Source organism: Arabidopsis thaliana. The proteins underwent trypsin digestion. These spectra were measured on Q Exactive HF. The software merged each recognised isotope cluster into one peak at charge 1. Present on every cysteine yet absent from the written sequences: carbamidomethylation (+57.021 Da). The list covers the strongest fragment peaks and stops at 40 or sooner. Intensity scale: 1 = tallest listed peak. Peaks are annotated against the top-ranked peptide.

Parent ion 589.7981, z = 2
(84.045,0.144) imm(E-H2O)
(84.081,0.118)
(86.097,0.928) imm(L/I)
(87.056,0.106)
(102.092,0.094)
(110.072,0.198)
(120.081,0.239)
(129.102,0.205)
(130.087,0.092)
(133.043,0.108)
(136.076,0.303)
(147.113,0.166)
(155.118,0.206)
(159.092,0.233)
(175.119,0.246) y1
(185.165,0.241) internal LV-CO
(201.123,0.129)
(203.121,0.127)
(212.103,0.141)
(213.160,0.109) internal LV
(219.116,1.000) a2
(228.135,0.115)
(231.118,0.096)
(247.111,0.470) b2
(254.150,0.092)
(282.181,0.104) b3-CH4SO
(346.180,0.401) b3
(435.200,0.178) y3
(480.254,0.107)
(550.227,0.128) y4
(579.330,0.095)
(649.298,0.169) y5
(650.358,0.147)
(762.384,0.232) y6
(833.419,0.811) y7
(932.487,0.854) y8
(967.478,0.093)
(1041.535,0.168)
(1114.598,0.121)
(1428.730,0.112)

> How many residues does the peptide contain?
10 residues long.

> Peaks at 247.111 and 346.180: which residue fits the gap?
The difference is 99.069, which corresponds to valine (V), residue mass 99.068.

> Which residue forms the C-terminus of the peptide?
That is arginine (R).

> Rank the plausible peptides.
M(ox)VVALVDMER
How sure: 99%
Runners-up: -

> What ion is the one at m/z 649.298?
The ion at m/z 649.298 is y5, corresponding to the last 5 residues (VDMER), charge 1+.